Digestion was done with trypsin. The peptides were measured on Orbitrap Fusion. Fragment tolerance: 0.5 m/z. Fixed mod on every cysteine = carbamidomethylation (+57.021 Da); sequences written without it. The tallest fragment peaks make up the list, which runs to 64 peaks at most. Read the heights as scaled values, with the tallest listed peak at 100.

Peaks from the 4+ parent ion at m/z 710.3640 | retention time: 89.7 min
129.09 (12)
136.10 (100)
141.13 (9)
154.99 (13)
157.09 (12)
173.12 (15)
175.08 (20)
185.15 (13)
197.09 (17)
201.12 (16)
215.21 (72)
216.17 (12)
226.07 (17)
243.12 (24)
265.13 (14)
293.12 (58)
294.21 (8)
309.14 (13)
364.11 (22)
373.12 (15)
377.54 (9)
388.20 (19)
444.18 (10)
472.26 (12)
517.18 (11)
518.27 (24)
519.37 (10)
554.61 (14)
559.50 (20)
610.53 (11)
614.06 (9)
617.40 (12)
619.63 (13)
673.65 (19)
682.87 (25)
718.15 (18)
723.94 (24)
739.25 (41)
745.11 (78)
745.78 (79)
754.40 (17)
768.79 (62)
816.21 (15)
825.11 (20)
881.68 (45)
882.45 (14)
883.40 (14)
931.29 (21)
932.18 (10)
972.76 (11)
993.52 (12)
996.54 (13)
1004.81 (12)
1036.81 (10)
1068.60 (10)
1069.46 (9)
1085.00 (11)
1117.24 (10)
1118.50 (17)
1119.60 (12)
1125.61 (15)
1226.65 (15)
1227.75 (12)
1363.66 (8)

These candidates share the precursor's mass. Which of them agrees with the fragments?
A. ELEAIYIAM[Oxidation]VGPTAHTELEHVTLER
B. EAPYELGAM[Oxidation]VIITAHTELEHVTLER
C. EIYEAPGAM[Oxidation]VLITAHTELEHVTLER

(C)
Matches (b and y ions) = 15 for A, 20 for B and 22 for C.

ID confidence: 0.99
Fragment assignments: {"136.10": "Y immonium", "157.09": "y1-18", "175.08": "y1", "215.21": "a2", "243.12": "b2", "309.14": "y5^2", "388.20": "b3-18", "517.18": "b4-18", "518.27": "y4", "519.37": "y4 isotope", "614.06": "y10^2", "617.40": "y5", "718.15": "y12^2", "739.25": "y20-18^3", "745.11": "y20^3", "754.40": "y6", "768.79": "y13^2 or y21^3", "825.11": "y14^2", "881.68": "y15^2", "883.40": "y7", "931.29": "y16^2", "996.54": "y8", "1004.81": "y17^2", "1068.60": "y19^2", "1117.24": "y20^2", "1125.61": "y9", "1226.65": "y10", "1227.75": "y10 isotope", "1363.66": "y11"}